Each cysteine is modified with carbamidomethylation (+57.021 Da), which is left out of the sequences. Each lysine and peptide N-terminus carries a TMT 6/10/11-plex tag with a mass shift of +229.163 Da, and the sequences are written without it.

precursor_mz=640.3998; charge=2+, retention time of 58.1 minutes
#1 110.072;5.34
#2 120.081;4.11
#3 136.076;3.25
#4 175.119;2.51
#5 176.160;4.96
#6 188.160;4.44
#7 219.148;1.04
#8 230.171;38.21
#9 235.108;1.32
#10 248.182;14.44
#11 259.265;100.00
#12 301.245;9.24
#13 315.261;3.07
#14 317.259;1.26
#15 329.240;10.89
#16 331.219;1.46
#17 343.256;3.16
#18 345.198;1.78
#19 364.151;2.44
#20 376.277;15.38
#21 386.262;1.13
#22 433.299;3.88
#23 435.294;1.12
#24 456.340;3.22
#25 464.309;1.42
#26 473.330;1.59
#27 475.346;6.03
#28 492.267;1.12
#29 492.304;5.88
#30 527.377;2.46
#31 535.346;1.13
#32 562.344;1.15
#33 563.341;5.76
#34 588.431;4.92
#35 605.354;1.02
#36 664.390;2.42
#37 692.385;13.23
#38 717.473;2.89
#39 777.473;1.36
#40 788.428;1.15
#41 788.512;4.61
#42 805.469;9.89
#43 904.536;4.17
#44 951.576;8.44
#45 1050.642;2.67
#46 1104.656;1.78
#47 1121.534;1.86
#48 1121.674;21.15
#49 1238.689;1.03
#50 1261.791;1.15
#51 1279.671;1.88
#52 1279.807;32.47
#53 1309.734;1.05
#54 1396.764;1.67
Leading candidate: VYAELVK
Conf.: 90%
Modified residues: only the fixed ones
Molecular formula: C55[13C]8H104N10[15N]2O15
Monoisotopic mass: 1278.7953 Da
Precursor error: -8.0 ppm
Bond coverage: 6 of 6
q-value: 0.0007
Taxon: Bacillus subtilis
Observed mass: 1278.785 Da
Assignments: intact tag 230.17, precursor 1279.81, y1 376.28, b4 692.39, b1 329.24, b5 805.47, a1 301.25, y6 951.58, y2 475.35, b2 492.30, b3 563.34, y3 588.43, y5 788.51, b6 904.54, Imm-Y 136.08, y4 717.47, int(YAE) 364.15, a4 664.39, a2 464.31, a5 777.47, a3 535.35

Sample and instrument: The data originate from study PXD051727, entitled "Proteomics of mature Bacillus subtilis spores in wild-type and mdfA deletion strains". Species sampled: Bacillus subtilis PY79. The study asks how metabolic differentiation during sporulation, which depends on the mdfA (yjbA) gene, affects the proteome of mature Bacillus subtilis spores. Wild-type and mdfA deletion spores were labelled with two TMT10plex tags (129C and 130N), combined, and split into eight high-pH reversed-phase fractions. The protein sample was treated with trypsin for digestion. Instrument = Orbitrap Fusion.